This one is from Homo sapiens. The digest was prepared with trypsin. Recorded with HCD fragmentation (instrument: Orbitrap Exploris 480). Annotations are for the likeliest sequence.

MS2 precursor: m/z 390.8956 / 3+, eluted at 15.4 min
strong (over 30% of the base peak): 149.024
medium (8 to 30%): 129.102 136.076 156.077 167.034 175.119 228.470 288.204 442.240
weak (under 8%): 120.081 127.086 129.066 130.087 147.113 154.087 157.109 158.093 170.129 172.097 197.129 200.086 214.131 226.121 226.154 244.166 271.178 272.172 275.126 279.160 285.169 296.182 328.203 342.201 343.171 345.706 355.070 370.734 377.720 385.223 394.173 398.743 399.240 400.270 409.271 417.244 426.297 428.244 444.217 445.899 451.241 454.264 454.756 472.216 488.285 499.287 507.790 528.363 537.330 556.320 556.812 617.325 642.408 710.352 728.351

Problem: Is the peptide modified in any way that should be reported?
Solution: No, none to report.

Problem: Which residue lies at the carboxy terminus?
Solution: Arginine (R).

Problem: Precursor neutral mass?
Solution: 1169.665 Da. Working: subtract the proton mass 1.00728 from the m/z, then multiply by 3.

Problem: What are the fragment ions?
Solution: b2++ at 157.11 | y1-NH3 at 158.09 | y1 at 175.12 | y2-NH3 at 271.18 | y2 at 288.20 | b2-NH3 at 296.18 | b5++ at 342.20 | b6++ at 377.72 | precursor-NH3+++ at 385.22 | y3-H2O at 399.24 | b3-NH3 at 409.27 | y3 at 417.24 | b3 at 426.30 | b7++ at 442.24 | y4 at 488.29 | y8++ at 507.79 | b4-NH3 at 537.33 | y5 at 617.33 | y6-NH3 at 728.35

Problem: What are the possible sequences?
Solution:
  RRLQEAELR | 0.99
Probably mixed in: GREEYEGPNKKPR (4+), giving b2 at 214.13 | y2 at 272.17 | b3 at 343.17 | y3 at 400.27 | b4 at 472.22 | y4 at 528.36 | y5 at 642.41